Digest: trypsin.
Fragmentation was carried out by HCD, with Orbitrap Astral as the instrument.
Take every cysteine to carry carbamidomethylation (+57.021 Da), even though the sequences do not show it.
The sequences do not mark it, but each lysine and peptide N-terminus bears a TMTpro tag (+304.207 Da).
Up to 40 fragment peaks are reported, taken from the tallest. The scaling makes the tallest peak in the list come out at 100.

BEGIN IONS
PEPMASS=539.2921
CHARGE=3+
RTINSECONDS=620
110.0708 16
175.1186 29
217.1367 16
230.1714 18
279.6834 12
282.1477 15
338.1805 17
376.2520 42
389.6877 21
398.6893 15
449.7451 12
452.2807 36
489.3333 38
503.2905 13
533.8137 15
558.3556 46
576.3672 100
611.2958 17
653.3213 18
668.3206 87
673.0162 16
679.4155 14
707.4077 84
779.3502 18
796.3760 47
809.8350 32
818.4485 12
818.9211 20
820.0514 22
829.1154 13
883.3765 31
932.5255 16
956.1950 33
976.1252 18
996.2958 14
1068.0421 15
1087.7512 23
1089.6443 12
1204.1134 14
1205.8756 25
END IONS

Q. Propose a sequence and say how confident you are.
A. AISMLQGLCYR
How sure: confident, 99%

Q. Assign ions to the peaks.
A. b3 at 576.37; y5 at 668.32; b4 at 707.41; y6 at 796.38; b3-H2O at 558.36; b1 at 376.25; b2 at 489.33; y1 at 175.12; y6-NH3 at 779.35; y2 at 338.18; y4 at 611.30; y6^2 at 398.69; a4 at 679.42

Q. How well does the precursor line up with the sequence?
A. Theory gives m/z 539.2922; the error is then -0.1 ppm.